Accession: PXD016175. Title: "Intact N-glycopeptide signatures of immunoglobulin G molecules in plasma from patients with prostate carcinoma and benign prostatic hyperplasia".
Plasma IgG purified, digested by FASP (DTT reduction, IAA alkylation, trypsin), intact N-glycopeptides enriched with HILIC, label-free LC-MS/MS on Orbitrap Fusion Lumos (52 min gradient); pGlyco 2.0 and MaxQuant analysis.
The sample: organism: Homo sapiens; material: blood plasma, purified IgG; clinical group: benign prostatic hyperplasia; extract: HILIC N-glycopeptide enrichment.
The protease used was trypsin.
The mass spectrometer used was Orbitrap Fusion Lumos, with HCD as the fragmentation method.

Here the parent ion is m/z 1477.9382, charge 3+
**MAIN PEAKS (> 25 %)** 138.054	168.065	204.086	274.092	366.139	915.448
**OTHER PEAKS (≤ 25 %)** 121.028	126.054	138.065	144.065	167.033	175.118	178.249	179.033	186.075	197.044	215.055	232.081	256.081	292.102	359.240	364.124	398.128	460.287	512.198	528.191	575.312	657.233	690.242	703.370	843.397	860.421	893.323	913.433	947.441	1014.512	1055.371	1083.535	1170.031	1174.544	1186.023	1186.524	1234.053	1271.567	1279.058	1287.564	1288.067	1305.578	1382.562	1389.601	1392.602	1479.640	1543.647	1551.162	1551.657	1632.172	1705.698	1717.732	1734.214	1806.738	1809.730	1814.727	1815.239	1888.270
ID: GLTFQQNASSMC[Carbamidomethyl]VPDQDTAIR carrying about 2093 Da of N-glycan of unsettled composition
Conf.: high, 90%
Precursor neutral mass: 4430.793 Da
Matched peaks: 175.118 y1, 359.240 y3, 460.287 y4, 575.312 y5, 703.370 y6, 915.448 y8, 1014.512 y9, 1174.544 y10, 1305.578 y11, 1392.602 y12, 1479.640 y13, 860.421 b8, 947.441 b9, 1287.564 y11-H2O, 843.397 b8-NH3, 138.054 ox HexNAc fragment, 144.065 ox HexNAc fragment, 168.065 ox HexNAc-2H2O, 186.075 ox HexNAc-H2O, 204.086 ox HexNAc, 366.139 ox HexHexNAc, 512.198 ox HexHexNAcFuc, 528.191 ox Hex2HexNAc, 1170.031 Y0^2, 1271.567 Y1^2